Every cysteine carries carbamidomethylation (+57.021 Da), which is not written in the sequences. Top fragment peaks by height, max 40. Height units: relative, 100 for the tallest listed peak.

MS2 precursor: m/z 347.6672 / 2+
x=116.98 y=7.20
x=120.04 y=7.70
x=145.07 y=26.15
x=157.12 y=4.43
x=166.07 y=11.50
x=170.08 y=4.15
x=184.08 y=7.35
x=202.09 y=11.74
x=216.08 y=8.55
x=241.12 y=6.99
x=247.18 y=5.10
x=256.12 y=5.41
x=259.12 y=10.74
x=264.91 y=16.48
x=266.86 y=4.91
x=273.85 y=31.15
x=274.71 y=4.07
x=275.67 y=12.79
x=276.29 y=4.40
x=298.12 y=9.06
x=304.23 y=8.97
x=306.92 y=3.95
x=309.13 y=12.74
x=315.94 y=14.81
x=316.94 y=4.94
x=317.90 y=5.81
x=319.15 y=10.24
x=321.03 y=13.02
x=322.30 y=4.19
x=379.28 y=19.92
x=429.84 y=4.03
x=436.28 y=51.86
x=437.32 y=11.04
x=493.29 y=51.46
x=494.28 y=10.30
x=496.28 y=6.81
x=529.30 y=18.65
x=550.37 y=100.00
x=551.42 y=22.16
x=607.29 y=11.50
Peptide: SGGGGGRF [99%]
Chemical formula: C28H43N11O10 | Precursor mass error: +0.6 ppm | Share of listed intensity explained: 71% | Backbone bonds with an ion: 7 of 7 | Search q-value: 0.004 | Protein match: Keratin, type II cytoskeletal 1 (KRT1, P04264) | Precursor neutral mass: 693.320 Da | Stretches of unproven order: none
Interpreted peaks: 550.37 y6; 436.28 y4; 493.29 y5; 145.07 b2; 551.42 y6 13C; 379.28 y3; 529.30 b7; 275.67 y6²⁺; 202.09 b3; 166.07 y1; 607.29 y7; 437.32 y4 13C; 259.12 b4; 494.28 y5 13C; 298.12 b5-H2O; 304.23 y2-H2O or y7²⁺; 120.04 immonium F; 184.08 b3-H2O; 241.12 b4-H2O; 247.18 y5²⁺; 322.30 y2

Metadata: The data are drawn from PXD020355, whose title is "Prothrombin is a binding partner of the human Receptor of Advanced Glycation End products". Species sampled: Homo sapiens. The sample: material: plasma; extract: pull-down eluate, SDS-PAGE gel band, trypsin and chymotrypsin in-gel digest; fraction: gel spot 35. Proteins were cut into peptides with chymotrypsin. Spectra were acquired by CID fragmentation; the instrument was LTQ Orbitrap. Fragment m/z values are accurate only to about 0.5.